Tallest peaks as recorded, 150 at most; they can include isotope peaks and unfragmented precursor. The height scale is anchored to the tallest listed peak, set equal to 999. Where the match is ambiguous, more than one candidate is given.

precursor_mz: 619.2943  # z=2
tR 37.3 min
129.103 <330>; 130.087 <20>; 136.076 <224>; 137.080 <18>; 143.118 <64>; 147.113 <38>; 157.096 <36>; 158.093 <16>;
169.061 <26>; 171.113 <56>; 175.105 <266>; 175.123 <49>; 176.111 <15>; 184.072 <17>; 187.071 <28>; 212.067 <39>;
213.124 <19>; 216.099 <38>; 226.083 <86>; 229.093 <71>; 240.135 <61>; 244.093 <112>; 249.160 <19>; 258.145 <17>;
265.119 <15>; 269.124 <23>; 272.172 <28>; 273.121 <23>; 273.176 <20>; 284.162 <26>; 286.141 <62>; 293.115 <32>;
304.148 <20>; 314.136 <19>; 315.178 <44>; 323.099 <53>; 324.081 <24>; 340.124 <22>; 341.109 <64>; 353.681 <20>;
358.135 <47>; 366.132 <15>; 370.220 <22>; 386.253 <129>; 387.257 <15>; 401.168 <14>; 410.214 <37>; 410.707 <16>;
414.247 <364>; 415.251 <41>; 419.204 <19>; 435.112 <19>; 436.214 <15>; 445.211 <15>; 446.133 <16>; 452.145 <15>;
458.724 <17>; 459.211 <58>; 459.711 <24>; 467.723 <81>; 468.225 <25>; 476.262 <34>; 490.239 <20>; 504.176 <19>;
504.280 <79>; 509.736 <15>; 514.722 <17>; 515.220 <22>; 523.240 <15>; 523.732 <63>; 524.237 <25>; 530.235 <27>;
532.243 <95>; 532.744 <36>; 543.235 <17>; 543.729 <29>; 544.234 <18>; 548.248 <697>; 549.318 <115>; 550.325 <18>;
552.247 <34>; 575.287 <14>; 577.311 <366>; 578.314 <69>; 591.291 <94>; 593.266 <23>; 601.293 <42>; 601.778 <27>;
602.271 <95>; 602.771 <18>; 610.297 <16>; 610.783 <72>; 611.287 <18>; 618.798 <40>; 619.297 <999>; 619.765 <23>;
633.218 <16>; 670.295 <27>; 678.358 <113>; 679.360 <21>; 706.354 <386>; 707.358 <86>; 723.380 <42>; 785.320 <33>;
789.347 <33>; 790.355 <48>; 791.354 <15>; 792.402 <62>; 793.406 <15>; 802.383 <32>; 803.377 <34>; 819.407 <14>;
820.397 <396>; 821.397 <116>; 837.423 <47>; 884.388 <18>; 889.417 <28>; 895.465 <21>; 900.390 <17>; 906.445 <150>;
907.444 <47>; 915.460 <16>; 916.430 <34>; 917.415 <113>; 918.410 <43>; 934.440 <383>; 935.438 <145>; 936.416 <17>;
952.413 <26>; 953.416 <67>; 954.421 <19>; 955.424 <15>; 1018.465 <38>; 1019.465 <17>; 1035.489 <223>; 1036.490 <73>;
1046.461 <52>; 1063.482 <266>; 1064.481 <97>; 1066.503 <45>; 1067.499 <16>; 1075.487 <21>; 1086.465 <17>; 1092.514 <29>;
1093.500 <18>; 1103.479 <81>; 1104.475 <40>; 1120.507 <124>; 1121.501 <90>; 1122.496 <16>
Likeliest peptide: RGTVYENNEGV, high
PTMs: none
Elemental formula: C51H80N16O20
Precursor error: +0.5 ppm
Matched intensity: 68%
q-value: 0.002
Measured neutral mass: 1236.574 Da
Cleavage: one end was not made by the enzyme
Residues whose order the peaks leave open: R1-T3
Marked peaks:
ion	m/z
Imm-Y	136.08
Imm-Y 13C	137.08
y2-H2O	157.10
internal EG-H2O	169.06
y2	175.11
y2 13C	176.11
internal EG	187.07
internal EN-CO	216.10
internal EN-H2O	226.08
internal NN	229.09
internal GTV-H2O	240.14
internal EN	244.09
internal GTV	258.15
internal YE-CO	265.12
y3-H2O	286.14
internal YE	293.12
y3	304.15
b3	315.18
internal ENN-H2O	340.12
b6²⁺	353.68
internal ENN	358.14
a4	386.25
a4 13C	387.26
y4-NH3	401.17
b7²⁺	410.71
b4	414.25
b4 13C	415.25
b8-NH3²⁺	459.21
b8-NH3²⁺ 13C	459.71
b8²⁺	467.72
b8²⁺ 13C	468.23
b9-H2O²⁺	523.24
b9-NH3²⁺	523.73
b9-NH3²⁺ 13C	524.24
a5	549.32
a5 13C	550.33
b10-NH3²⁺	552.25
b5	577.31
b5 13C	578.31
parent-H2O²⁺	610.30
parent-NH3²⁺	610.78
parent-NH3²⁺ 13C	611.29
parent²⁺	619.30
a6	678.36
a6 13C	679.36
b6	706.35
b6 13C	707.36
a7	792.40
a7 13C	793.41
b7-H2O	802.38
b7-NH3	803.38
b7	820.40
b7 13C	821.40
a8	906.45
a8 13C	907.44
b8-H2O	916.43
b8-NH3	917.42
b8	934.44
b8 13C	935.44
a9	1035.49
a9 13C	1036.49
b9-NH3	1046.46
b9	1063.48
b9 13C	1064.48
a10	1092.51
b10-NH3	1103.48
b10-NH3 13C	1104.48
b10	1120.51
b10 13C	1121.50
b10 13C2	1122.50

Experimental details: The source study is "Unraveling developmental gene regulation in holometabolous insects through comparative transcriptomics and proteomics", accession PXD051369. The biological source of the sample is Bombyx mori. Recorded for this sample: material: whole animal; time: pupa, day 3 post-pupation; stage: pupa. Digestion was done with trypsin. The fragmentation method was HCD, and the measurements were made on Orbitrap Exploris 480.